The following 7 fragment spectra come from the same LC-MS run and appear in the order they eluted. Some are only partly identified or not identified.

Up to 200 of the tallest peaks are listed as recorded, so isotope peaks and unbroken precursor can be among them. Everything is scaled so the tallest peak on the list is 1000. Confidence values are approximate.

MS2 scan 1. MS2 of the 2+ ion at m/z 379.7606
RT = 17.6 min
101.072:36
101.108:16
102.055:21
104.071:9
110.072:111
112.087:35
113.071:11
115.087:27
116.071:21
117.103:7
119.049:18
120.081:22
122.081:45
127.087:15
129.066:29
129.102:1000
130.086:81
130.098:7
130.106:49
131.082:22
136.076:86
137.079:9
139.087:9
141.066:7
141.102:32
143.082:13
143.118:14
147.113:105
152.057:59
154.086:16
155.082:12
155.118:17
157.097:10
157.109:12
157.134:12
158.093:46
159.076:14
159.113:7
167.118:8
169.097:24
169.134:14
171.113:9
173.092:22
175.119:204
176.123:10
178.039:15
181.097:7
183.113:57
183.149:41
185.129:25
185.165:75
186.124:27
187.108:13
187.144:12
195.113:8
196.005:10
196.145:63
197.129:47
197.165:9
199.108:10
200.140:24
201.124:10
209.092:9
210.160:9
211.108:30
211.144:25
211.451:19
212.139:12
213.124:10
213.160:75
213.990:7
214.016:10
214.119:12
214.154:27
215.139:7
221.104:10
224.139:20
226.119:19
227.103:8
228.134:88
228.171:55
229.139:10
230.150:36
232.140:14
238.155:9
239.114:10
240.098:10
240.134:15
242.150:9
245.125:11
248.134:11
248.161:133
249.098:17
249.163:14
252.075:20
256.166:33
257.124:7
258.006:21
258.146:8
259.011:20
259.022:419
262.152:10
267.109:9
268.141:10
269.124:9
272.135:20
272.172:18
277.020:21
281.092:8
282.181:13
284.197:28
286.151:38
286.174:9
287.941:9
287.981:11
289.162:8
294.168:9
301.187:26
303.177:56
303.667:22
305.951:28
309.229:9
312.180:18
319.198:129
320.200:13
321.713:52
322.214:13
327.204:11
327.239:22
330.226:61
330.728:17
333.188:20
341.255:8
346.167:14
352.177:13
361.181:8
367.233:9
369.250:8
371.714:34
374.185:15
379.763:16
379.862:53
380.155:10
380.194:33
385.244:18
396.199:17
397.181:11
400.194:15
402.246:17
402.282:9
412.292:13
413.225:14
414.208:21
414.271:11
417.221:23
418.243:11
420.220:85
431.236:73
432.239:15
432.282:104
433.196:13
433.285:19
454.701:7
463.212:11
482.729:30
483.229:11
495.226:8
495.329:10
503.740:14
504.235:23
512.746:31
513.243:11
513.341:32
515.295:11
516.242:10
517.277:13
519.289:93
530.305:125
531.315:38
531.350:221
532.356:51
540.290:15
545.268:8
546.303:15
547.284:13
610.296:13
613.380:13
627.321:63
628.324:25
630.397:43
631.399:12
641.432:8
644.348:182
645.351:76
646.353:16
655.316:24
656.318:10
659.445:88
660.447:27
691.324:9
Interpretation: VKVLATK (prob. 99%)
Precursor error: +0.6 ppm
Share of listed intensity explained: 36%
Source protein: Thioredoxin (BOX15_Mlig015572g1, A0A267H3K2)
Precursor neutral mass: 757.507 Da
Order not shown by the fragments: none
Matched peaks:
- 129.102: y1-H2O
- 531.350: y5
- 248.161: y2
- 319.198: y3
- 147.113: y1
- 432.282: y4
- 659.445: y6
- 130.086: y1-NH3
- 330.226: y6++
- 228.171: b2
- 321.713: y6-NH3++
- 532.356: y5 iso1
- 130.106: y1-H2O iso1
- 230.150: y2-H2O
- 513.341: y5-H2O
- 284.197: int. VLA
- 660.447: y6 iso1
- 301.187: y3-H2O
- 211.144: b2-NH3
- 327.239: b3
- 433.285: y4 iso1
- 385.244: int. VLAT
- 330.728: y6++ iso1
- 379.763: precursor++
- 101.108: Imm-K
- 249.163: y2 iso1
- 412.292: int. KVLA
- 322.214: y6-NH3++ iso1
- 320.200: y3 iso1
- 414.271: y4-H2O
- 210.160: b2-H2O
- 309.229: b3-H2O
- 286.174: int. LAT
- 341.255: int. KVL
- 641.432: y6-H2O

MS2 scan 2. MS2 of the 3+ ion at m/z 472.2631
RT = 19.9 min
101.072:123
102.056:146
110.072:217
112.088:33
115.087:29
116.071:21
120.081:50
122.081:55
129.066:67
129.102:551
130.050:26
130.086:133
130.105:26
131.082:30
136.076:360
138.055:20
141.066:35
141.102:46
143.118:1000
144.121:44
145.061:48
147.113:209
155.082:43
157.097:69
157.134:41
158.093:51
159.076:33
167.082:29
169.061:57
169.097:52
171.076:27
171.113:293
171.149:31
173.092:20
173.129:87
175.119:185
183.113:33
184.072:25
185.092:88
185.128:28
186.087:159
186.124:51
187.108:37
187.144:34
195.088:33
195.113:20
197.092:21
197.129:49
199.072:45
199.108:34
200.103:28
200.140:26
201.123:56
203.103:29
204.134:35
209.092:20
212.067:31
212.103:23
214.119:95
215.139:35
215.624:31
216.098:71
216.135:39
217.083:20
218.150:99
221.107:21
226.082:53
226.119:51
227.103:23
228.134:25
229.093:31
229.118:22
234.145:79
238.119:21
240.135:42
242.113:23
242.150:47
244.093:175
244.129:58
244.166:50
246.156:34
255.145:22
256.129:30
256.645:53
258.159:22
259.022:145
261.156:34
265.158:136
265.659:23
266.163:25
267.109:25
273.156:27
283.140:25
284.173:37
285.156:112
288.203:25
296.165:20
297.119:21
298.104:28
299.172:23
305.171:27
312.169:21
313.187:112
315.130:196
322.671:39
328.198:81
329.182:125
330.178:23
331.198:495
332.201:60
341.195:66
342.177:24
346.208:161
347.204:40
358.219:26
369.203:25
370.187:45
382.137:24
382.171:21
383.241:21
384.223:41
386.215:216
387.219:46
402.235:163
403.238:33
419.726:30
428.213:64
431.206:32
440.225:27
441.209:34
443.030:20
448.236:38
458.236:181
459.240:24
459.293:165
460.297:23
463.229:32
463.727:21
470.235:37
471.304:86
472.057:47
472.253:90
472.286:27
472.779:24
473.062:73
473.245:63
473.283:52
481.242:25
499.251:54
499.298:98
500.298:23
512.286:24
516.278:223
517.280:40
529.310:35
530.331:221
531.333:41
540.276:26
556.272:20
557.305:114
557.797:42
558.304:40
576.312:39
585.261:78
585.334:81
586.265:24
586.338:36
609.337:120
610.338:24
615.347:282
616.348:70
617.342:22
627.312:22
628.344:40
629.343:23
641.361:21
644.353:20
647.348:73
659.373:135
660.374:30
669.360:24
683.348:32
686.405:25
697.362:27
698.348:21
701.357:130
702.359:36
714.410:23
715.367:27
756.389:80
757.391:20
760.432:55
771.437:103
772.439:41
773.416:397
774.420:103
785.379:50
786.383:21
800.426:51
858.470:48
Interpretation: SGKGQVSGVVNAPSK (prob. 90%)
Precursor error: +7.0 ppm
Share of listed intensity explained: 31%
Precursor neutral mass: 1413.767 Da
Order not shown by the fragments: S1-G2
Matched peaks:
- 129.102: y1-H2O
- 331.198: y3
- 615.347: y6
- 516.278: y5
- 147.113: y1
- 458.236: b5
- 402.235: y4
- 130.086: y1-NH3
- 701.357: b8
- 101.072: Imm-Q
- 557.305: b6
- 313.187: y3-H2O
- 285.156: int. GQV
- 771.437: y8
- 234.145: y2
- 616.348: y6 iso1
- 157.097: y3-H2O++
- 332.201: y3 iso1
- 244.129: int. VSG
- 499.251: y5-NH3
- 226.119: int. VSG-H2O
- 800.426: b9
- 858.470: y9
- 145.061: b2
- 772.439: y8 iso1
- 384.223: y4-H2O
- 558.304: b6 iso1
- 517.280: y5 iso1
- 322.671: b7++
- 216.135: y2-H2O
- 702.359: b8 iso1
- 529.310: a6
- 441.209: b5-NH3
- 403.238: y4 iso1
- 683.348: b8-H2O
- 256.129: b3-NH3
- 273.156: b3
- 440.225: b5-H2O
- 130.105: y1-H2O iso1
- 540.276: b6-NH3
- 283.140: int. NAP
- 342.177: b8-H2O++
- 459.240: b5 iso1
- 330.178: b4
- 714.410: y7
- 299.172: y6-H2O++
- 255.145: b3-H2O
- 627.312: b7-NH3
- 221.107: b5-NH3++
- 312.169: b4-H2O

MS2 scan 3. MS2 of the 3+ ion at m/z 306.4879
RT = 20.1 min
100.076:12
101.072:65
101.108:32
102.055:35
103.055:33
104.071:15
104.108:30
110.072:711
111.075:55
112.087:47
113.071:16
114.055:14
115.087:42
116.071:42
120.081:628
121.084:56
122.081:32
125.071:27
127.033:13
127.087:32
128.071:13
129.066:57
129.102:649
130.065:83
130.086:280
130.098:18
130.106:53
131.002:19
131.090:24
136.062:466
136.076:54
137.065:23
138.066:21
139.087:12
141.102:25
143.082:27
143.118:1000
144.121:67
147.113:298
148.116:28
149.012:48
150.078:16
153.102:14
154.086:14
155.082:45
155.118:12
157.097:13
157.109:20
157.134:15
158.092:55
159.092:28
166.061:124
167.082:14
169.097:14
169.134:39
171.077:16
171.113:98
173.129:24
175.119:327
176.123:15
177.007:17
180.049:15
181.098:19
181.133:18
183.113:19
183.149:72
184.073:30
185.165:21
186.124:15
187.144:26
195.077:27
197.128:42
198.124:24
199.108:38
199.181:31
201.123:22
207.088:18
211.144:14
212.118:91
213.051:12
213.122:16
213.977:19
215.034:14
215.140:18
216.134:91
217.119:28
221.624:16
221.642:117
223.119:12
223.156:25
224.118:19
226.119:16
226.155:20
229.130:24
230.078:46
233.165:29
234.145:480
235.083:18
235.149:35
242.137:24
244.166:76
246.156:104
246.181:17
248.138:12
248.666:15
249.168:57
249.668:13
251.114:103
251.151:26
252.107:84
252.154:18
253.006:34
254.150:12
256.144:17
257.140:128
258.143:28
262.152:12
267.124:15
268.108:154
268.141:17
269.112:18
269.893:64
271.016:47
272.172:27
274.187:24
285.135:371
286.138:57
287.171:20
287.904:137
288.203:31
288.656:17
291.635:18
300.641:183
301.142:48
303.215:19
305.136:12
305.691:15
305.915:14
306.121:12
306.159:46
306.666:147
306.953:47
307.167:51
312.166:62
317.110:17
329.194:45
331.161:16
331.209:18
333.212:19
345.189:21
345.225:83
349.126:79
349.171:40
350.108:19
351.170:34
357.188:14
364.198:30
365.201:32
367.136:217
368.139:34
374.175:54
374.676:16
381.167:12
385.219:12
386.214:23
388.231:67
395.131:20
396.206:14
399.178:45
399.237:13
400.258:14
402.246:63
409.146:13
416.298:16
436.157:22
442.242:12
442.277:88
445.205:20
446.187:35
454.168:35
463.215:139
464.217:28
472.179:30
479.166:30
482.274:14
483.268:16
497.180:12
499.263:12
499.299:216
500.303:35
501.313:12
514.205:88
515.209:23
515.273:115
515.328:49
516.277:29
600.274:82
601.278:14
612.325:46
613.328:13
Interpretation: GIFHNDSK (prob. 99%)
Precursor error: +1.7 ppm
Share of listed intensity explained: 51%
Precursor neutral mass: 916.442 Da
Order not shown by the fragments: G1-I2
Matched peaks:
- 143.118: a2
- 110.072: Imm-H
- 129.102: y1-H2O
- 120.081: Imm-F
- 234.145: y2
- 285.135: int. FH
- 147.113: y1
- 130.086: y1-NH3
- 367.136: int. HND
- 300.641: y5++
- 463.215: y4
- 257.140: int. FH-CO
- 171.113: b2
- 216.134: y2-H2O
- 514.205: int. FHND
- 252.107: int. HN
- 600.274: y5
- 144.121: a2 iso1
- 286.138: int. FH iso1
- 121.084: Imm-F iso1
- 111.075: Imm-H iso1
- 374.175: y6++
- 301.142: y5++ iso1
- 230.078: int. ND
- 399.178: int. FHN
- 349.171: y3
- 235.149: y2 iso1
- 446.187: y4-NH3
- 454.168: int. HNDS
- 368.139: int. HND iso1
- 101.108: Imm-K
- 148.116: y1 iso1
- 464.217: y4 iso1
- 217.119: y2-NH3
- 258.143: int. FH-CO iso1
- 515.209: int. FHND iso1
- 445.205: y4-H2O
- 291.635: y5-H2O++
- 317.110: int. NDS
- 374.676: y6++ iso1
- 331.161: y3-H2O
- 601.278: y5 iso1
- 153.102: b2-H2O

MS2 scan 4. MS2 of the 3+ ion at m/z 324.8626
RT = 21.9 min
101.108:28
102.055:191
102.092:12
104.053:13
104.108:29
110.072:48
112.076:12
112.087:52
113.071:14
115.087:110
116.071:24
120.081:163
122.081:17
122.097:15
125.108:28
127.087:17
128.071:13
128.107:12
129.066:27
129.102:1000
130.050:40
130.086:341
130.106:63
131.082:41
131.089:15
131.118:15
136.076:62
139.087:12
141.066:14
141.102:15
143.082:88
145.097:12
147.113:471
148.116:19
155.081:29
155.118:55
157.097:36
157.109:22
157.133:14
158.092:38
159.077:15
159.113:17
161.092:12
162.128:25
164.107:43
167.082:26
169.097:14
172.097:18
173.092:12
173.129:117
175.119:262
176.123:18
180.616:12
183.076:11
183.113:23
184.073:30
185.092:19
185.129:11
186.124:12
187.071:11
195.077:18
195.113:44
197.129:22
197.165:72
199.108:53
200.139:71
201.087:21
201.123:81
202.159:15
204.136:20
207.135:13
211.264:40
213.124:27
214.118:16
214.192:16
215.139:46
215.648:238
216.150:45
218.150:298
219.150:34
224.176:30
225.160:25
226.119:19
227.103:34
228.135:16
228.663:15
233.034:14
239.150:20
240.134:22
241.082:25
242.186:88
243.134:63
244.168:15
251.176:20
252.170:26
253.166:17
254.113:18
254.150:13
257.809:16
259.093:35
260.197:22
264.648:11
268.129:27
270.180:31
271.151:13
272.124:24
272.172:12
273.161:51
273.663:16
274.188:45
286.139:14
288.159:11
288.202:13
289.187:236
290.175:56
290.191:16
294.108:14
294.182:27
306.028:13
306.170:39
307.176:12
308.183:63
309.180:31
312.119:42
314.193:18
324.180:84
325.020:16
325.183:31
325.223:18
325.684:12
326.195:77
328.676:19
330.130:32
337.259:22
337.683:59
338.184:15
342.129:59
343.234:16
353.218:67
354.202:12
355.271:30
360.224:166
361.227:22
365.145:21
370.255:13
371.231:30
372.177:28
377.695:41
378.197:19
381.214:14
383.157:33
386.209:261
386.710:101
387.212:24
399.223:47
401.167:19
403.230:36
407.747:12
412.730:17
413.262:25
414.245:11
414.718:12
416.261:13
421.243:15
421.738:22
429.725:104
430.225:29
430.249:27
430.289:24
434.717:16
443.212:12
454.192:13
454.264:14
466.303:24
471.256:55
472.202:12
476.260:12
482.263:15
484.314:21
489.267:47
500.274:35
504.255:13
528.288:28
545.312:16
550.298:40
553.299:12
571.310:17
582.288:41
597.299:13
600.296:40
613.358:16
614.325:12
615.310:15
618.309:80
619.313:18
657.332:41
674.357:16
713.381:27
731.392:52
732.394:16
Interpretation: LKIEEAAAK (prob. 99%)
Precursor error: +0.8 ppm
Share of listed intensity explained: 45%
Precursor neutral mass: 971.566 Da
Order not shown by the fragments: none
Matched peaks:
- 129.102: y1-H2O
- 147.113: y1
- 130.086: y1-NH3
- 218.150: y2
- 289.187: y3
- 102.055: Imm-E
- 360.224: y4
- 242.186: b2
- 201.123: y2-NH3
- 618.309: y6
- 200.139: y2-H2O
- 353.218: int. KIE-H2O
- 130.106: y1-H2O iso1
- 471.256: y5-H2O
- 731.392: y7
- 489.267: y5
- 312.119: int. EEA-H2O
- 600.296: y6-H2O
- 500.274: int. KIEE
- 330.130: int. EEA
- 371.231: int. KIE
- 355.271: b3
- 224.176: b2-H2O
- 372.177: int. IEE
- 101.108: Imm-K
- 430.249: y8++
- 713.381: y7-H2O
- 225.160: b2-NH3
- 466.303: b4-H2O
- 272.124: int. EAA
- 361.227: y4 iso1
- 421.738: y8-NH3++
- 337.259: b3-H2O
- 484.314: b4
- 148.116: y1 iso1
- 401.167: int. EEAA
- 254.113: int. EAA-H2O
- 619.313: y6 iso1
- 214.192: a2
- 613.358: b5
- 732.394: y7 iso1
- 214.118: int. AAA
- 290.191: y3 iso1
- 131.089: y1-NH3 iso1
- 421.243: y8-H2O++
- 145.097: y3++
- 180.616: y4++
- 443.212: int. IEEA

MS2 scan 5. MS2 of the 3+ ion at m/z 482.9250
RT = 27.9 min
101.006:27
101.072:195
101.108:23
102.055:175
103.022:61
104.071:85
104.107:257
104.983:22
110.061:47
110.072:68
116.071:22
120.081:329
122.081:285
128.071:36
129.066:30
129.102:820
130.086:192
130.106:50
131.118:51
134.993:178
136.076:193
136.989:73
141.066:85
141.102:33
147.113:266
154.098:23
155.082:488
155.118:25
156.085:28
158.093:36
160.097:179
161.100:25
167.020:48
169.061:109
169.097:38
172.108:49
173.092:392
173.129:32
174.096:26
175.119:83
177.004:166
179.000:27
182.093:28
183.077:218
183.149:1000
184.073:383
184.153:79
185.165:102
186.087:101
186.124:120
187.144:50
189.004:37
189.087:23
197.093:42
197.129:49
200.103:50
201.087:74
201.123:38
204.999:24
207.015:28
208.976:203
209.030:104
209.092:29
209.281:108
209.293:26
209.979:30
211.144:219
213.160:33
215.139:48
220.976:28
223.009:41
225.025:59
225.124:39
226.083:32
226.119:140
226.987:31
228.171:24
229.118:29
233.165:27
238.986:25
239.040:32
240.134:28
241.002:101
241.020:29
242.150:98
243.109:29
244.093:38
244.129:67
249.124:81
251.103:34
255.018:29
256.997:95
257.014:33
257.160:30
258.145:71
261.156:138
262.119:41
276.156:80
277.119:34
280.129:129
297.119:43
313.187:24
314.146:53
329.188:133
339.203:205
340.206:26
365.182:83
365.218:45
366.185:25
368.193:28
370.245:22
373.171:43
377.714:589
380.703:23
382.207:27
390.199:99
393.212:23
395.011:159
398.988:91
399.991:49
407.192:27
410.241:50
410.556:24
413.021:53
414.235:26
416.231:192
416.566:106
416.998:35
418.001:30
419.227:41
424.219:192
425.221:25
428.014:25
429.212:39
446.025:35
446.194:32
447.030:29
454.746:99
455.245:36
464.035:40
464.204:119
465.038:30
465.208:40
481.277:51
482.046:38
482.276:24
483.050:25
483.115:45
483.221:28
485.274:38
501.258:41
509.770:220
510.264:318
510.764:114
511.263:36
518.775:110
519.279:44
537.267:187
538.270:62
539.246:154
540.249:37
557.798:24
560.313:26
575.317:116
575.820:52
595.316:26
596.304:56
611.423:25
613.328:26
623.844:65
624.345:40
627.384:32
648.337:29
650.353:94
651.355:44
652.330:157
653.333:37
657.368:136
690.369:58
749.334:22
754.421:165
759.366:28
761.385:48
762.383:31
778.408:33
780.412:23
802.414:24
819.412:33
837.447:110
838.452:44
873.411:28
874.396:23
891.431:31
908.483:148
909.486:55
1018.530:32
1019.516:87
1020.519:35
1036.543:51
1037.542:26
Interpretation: EAPIQAGKLDYNK (prob. 99%)
Precursor error: +1.2 ppm
Share of listed intensity explained: 37%
Source protein: Uncharacterized protein (BOX15_Mlig010589g1, A0A267DI56)
Precursor neutral mass: 1445.753 Da
Order not shown by the fragments: E1-A2, G7-K8
Matched peaks:
- 129.102: y1-H2O
- 173.092: a2
- 510.264: y9-NH3++
- 147.113: y1
- 509.770: y9-H2O++
- 183.077: b2-H2O
- 339.203: int. PIQ
- 101.072: Imm-Q
- 136.076: Imm-Y
- 416.231: y11+++
- 424.219: y3
- 130.086: y1-NH3
- 102.055: a1
- 652.330: y5
- 539.246: y4
- 908.483: y8
- 261.156: y2
- 280.129: b3-H2O
- 575.317: y10++
- 510.764: y9-NH3++ iso1
- 837.447: y7
- 518.775: y9++
- 416.566: y11+++ iso1
- 454.746: y8++
- 650.353: y12-H2O++
- 1019.516: y9-NH3
- 201.087: b2
- 244.129: y2-NH3
- 623.844: y11++
- 909.486: y8 iso1
- 575.820: y10++ iso1
- 1036.543: y9
- 410.241: int. APIQ
- 130.106: y1-H2O iso1
- 519.279: y9++ iso1
- 838.452: y7 iso1
- 419.227: y7++
- 624.345: y11++ iso1
- 653.333: y5 iso1
- 540.249: y4 iso1
- 511.263: y9-NH3++ iso2
- 455.245: y8++ iso1
- 1020.519: y9-NH3 iso1
- 778.408: b8-NH3
- 1018.530: y9-H2O
- 257.160: int. AGK
- 382.207: y6-NH3++
- 407.192: y3-NH3
- 414.235: int. GKLD
- 340.206: int. PIQ iso1
- 174.096: a2 iso1
- 1037.542: y9 iso1
- 425.221: y3 iso1
- 313.187: int. IQA
- 393.212: b4-H2O
- 101.108: Imm-K
- 370.245: int. AGKL

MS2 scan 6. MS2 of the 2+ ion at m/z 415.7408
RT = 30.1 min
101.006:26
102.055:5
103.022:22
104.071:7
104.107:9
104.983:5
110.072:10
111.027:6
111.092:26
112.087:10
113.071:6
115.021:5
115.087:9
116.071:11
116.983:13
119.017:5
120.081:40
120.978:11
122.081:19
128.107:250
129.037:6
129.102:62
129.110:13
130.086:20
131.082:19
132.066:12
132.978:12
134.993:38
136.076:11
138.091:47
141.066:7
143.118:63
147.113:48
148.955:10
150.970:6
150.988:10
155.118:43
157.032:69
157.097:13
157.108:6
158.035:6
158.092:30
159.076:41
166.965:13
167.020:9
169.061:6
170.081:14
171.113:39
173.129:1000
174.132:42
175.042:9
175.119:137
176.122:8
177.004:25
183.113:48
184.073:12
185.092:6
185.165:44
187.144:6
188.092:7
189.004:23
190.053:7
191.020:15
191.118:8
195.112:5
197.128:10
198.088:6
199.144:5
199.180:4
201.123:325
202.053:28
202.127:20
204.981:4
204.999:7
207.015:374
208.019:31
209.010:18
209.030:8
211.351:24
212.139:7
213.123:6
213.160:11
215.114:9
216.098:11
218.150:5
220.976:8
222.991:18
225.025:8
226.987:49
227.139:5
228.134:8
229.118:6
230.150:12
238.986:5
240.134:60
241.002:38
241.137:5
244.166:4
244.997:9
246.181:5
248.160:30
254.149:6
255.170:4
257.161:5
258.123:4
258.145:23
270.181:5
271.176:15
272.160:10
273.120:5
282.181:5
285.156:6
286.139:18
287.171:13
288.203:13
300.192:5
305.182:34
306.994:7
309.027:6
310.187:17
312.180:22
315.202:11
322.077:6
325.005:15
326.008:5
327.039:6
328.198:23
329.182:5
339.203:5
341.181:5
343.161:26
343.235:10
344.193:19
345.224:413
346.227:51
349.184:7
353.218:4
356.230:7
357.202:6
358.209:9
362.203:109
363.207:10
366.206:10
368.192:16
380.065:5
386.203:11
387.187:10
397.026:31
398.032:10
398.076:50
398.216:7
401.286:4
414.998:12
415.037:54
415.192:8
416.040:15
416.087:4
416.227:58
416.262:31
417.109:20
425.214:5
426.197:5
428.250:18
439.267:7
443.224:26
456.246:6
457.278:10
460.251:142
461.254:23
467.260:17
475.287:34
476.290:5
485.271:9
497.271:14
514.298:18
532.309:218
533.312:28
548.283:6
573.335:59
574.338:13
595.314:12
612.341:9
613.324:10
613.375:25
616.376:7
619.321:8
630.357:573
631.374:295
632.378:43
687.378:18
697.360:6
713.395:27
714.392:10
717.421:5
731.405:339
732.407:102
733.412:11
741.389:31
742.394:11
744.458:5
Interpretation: VTGLDGIR (prob. 75%); else VTGLDGLR (prob. 25%)
Leucine and isoleucine cannot be told apart here.
Precursor neutral mass: 829.467 Da
Matched peaks (first sequence):
- 173.129: a2
- 630.357: y6
- 345.224: y3
- 731.405: y7
- 201.123: b2
- 460.251: y4
- 175.119: y1
- 732.407: y7 iso1
- 143.118: int. GL-CO
- 240.134: b3-H2O
- 573.335: y5
- 346.227: y3 iso1
- 183.113: b2-H2O
- 174.132: a2 iso1
- 159.076: int. TG
- 171.113: int. GL
- 158.092: y1-NH3
- 713.395: y7-H2O
- 343.161: int. GLDG
- 443.224: y4-NH3
- 328.198: y3-NH3
- 258.145: b3
- 461.254: y4 iso1
- 202.127: b2 iso1
- 131.082: int. TG-CO
- 286.139: int. GLD
- 271.176: y2-NH3
- 574.338: y5 iso1
- 287.171: y5++
- 288.203: y2
- 230.150: a3
- 733.412: y7 iso2
- 272.160: int. TGL
- 112.087: Imm-R-NH3
- 366.206: y7++
- 387.187: int. TGLD
- 714.392: y7-H2O iso1
- 612.341: y6-H2O
- 176.122: y1 iso1
- 141.066: int. TG-H2O
- 254.149: int. TGL-H2O
- 229.118: int. LD
- 157.108: y1-H2O
- 357.202: y7-H2O++
- 241.137: b3-H2O iso1
- 353.218: b4-H2O
Probable second peptide in the scan: SLVGLGGTK/2 at m/z 416.25, with y1 147.113, y2 248.160, b3 300.192, y3 305.182, y4 362.203, y5 475.287, y6 532.309, y7 631.374, y8 744.458

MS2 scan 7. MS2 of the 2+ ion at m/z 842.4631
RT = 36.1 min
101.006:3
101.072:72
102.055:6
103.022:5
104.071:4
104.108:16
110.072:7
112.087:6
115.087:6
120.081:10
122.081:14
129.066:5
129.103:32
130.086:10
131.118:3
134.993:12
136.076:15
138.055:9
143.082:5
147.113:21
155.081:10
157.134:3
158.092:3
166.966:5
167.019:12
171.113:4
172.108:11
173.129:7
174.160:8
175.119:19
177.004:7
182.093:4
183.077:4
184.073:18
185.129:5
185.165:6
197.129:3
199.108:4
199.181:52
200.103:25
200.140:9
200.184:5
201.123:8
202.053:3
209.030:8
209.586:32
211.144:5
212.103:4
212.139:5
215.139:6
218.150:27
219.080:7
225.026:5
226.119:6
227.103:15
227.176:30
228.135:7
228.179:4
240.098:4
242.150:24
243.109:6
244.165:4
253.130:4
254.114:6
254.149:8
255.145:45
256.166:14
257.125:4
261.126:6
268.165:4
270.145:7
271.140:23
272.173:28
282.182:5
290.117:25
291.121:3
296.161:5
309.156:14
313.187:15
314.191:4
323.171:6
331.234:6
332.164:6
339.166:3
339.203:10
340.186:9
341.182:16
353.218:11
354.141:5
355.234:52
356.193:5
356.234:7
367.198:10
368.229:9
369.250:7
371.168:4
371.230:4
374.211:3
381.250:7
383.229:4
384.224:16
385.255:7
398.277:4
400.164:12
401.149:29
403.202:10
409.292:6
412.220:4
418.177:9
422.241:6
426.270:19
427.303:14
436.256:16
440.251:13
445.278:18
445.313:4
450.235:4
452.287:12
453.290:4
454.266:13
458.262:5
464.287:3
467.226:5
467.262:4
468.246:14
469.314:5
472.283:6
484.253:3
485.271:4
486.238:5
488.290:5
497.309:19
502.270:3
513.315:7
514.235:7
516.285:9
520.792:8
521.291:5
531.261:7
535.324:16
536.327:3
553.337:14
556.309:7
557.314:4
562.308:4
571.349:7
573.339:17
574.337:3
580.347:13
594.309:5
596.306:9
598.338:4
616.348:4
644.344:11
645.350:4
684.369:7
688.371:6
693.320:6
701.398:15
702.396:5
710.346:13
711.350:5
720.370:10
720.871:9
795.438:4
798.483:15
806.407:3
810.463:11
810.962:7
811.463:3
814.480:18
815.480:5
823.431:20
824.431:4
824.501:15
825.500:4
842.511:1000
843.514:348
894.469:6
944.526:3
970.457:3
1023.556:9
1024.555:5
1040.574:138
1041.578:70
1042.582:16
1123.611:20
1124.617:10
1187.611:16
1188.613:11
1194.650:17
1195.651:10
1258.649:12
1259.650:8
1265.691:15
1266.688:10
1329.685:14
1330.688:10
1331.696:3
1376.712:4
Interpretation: LLQAAM(+15.99)PELQQNIAK (prob. 99%)
Precursor error: +5.4 ppm
Share of listed intensity explained: 32%
Precursor neutral mass: 1682.912 Da
Order not shown by the fragments: P7-E8
Matched peaks:
- 1040.574: y9
- 101.072: Imm-Q
- 1041.578: y9 iso1
- 355.234: b3
- 199.181: a2
- 129.103: y1-H2O
- 227.176: b2
- 218.150: y2
- 290.117: int. AAM(+15.99)
- 271.140: int. QAA
- 147.113: y1
- 1123.611: y10-CH4SO
- 426.270: b4
- 497.309: b5
- 814.480: y7
- 445.278: y4
- 1194.650: y11-CH4SO
- 573.339: y5
- 1187.611: y10
- 1042.582: y9 iso2
- 384.224: int. LQAA
- 313.187: int. LQA
- 1265.691: y12-CH4SO
- 701.398: y6
- 1329.685: y12
- 468.246: int. PELQ
- 580.347: b6-CH4SO
- 710.346: int. PELQQN
- 1258.649: y11
- 810.463: precursor-CH4SO++
- 1188.613: y10 iso1
- 644.344: b6
- 130.086: y1-NH3
- 1266.688: y12-CH4SO iso1
- 720.370: y13-H2O++
- 1330.688: y12 iso1
- 1124.617: y10-CH4SO iso1
- 1195.651: y11-CH4SO iso1
- 1023.556: y9-NH3
- 720.871: y13-H2O++ iso1
- 200.140: y2-H2O
- 596.306: int. PELQQ
- 418.177: int. QAAM(+15.99)
- 340.186: int. PEL
- 1259.650: y11 iso1
- 201.123: y2-NH3
- 520.792: y9++
- 556.309: y5-NH3
- 810.962: precursor-CH4SO++ iso1
- 684.369: y6-NH3
- 356.234: b3 iso1
- 331.234: y3
- 102.055: Imm-E
- 1024.555: y9-NH3 iso1
- 594.309: y10++
- 815.480: y7 iso1
- 469.314: a5
- 200.184: a2 iso1
- 702.396: y6 iso1
- 711.350: int. PELQQN iso1
- 356.193: int. QNI
- 521.291: y9++ iso1
- 562.308: y10-CH4SO++
- 645.350: b6 iso1
- 398.277: a4
- 371.168: int. QQN
- 228.179: b2 iso1
- 557.314: y5-NH3 iso1
- 616.348: a6
- 314.191: int. LQA iso1
- 811.463: precursor-CH4SO++ iso2
- 484.253: int. LQQN
- 574.337: y5 iso1
- 291.121: int. AAM(+15.99) iso1
- 1331.696: y12 iso2

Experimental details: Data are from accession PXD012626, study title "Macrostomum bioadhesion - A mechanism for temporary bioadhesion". This sample is of Macrostomum lignano origin. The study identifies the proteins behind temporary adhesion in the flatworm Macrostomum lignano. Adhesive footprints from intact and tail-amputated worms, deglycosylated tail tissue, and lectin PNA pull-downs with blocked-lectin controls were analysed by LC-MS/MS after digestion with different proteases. The sample: strain: DV1. Digestion: trypsin. Note that the data were acquired on Q Exactive with HCD fragmentation.